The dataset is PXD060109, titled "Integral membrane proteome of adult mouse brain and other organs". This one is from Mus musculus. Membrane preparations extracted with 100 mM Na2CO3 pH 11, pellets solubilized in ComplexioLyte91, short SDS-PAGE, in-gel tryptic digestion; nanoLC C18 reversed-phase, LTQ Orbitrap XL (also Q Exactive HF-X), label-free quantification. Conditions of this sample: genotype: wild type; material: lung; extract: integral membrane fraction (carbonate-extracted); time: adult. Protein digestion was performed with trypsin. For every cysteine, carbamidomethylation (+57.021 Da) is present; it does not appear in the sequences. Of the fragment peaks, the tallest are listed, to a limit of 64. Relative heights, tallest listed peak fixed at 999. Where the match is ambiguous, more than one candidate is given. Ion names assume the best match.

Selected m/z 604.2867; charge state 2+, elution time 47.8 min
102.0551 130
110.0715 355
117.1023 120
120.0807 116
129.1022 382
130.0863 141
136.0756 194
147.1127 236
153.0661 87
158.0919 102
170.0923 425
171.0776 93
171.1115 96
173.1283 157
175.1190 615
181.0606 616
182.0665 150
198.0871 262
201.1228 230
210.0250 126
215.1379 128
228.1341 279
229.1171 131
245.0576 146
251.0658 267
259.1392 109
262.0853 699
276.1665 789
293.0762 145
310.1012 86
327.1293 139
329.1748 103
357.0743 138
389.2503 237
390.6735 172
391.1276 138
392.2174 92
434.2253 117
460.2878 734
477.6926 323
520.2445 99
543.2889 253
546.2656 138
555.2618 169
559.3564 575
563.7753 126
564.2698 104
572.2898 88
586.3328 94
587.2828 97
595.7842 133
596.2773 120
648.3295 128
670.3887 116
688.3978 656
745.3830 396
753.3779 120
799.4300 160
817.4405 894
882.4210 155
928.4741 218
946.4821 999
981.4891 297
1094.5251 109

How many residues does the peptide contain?
Peptide length = 10 residues.

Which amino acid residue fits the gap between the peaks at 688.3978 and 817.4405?
gap=129.0427; residue=glutamate (E); residue mass=129.0426

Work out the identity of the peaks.
175.1190: y_1, 276.1665: y_2, 389.2503: y_3, 460.2878: y_4, 559.3564: y_5, 688.3978: y_6, 817.4405: y_7, 946.4821: y_8, 262.0853: b_2, 391.1276: b_3, 158.0919: y_1-NH3, 259.1392: y_2-NH3, 670.3887: y_6-H2O, 799.4300: y_7-H2O, 928.4741: y_8-H2O, 198.0871: b_2-CH4SO, 245.0576: b_2-NH3, 327.1293: b_3-CH4SO, 171.1115: internal VA, 201.1228: internal EV-CO, 215.1379: internal IT, 229.1171: internal EV, 102.0551: imm(E)

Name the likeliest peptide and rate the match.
{"NM[Oxidation]EEEVAITR": "confident"}